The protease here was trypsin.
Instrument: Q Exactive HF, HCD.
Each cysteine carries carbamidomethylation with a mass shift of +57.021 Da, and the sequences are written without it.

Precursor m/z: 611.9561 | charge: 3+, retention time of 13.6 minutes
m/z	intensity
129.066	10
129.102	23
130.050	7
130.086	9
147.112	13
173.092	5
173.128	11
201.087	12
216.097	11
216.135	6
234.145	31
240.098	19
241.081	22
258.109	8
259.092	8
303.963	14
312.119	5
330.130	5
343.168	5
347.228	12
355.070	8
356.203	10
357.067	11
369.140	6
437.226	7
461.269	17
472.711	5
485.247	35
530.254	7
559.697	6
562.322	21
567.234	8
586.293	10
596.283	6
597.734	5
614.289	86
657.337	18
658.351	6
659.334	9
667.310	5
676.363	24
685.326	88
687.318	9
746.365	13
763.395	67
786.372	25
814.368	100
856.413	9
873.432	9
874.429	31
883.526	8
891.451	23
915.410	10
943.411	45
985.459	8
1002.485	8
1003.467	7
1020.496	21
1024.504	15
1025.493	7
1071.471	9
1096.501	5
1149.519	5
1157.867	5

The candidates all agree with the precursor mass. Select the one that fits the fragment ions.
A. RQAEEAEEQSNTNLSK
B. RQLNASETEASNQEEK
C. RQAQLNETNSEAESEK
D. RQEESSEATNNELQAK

The answer is A, RQAEEAEEQSNTNLSK. Ion types: b and y; matched: 17 for A, 1 for B, 2 for C and 1 for D.

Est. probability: 0.99
Fragment matches: 814.368 b7; 685.326 b6; 614.289 b5; 763.395 y7; 943.411 b8; 485.247 b4; 234.145 y2; 874.429 y8-17; 786.372 a7; 676.363 y6; 129.102 y1-18; 891.451 y8; 241.081 int. EE-18; 562.322 y5; 1020.496 y9; 240.098 int. EQ-18; 461.269 y4; 746.365 y7-17; 147.112 y1; 201.087 int. AE; 347.228 y3; 216.097 int. QS; 586.293 a5; 356.203 b3; 915.410 a8; 1071.471 b9; 130.086 y1-17; 659.334 y6-17; 259.092 int. EE; 1002.485 y9-18; 258.109 int. EQ; 1003.467 y9-17; 437.226 y8-18^2; 596.283 b5-18; 216.135 y2-18; 658.351 y6-18; 312.119 int. AEE-18; 173.092 int. AE-28; 343.168 b6^2; 667.310 b6-18; 330.130 int. AEE